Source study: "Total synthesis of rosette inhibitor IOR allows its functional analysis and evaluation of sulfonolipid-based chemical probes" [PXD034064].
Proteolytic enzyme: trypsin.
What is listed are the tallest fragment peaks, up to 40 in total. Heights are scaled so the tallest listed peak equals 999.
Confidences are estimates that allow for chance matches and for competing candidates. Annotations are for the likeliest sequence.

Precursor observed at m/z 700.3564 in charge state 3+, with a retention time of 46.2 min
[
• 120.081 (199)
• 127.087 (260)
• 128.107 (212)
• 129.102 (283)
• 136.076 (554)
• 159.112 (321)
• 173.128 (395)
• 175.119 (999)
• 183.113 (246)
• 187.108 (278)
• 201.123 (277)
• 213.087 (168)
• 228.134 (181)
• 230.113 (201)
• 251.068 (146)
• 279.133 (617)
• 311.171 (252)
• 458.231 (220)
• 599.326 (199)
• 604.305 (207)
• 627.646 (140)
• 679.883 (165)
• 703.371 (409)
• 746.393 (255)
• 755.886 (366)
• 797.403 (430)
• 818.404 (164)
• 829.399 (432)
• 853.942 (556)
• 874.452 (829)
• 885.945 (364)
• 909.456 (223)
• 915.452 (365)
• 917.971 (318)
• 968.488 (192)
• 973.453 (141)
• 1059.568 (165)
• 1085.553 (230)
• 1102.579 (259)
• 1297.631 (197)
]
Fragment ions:
175.119,y1+
604.305,y5+
703.371,y6+
818.404,y7+
915.452,y8+
458.231,y8++
1297.631,y12+
755.886,y14++
829.399,y15++
885.945,y16++
201.123,b2+
797.403,y15-CH4SO++
853.942,y16-CH4SO++
183.113,b2-H2O+
311.171,b3-H2O+
173.128,a2+
Shortlist:
1) VTQLM[Oxidation]GRPPSTPDVNVTDR (near certain, 99%)
Chemical formula: C87H147N27O31S; Monoisotopic mass: 2098.0477 Da; Precursor error: -0.2 ppm; Matched intensity: 47%; Backbone bonds with an ion: 10 of 18; Organism: Salpingoeca rosetta; Measured neutral mass: 2098.047 Da; Order taken from the database: V1-T2, G6-R7, P8-T11, N15-D18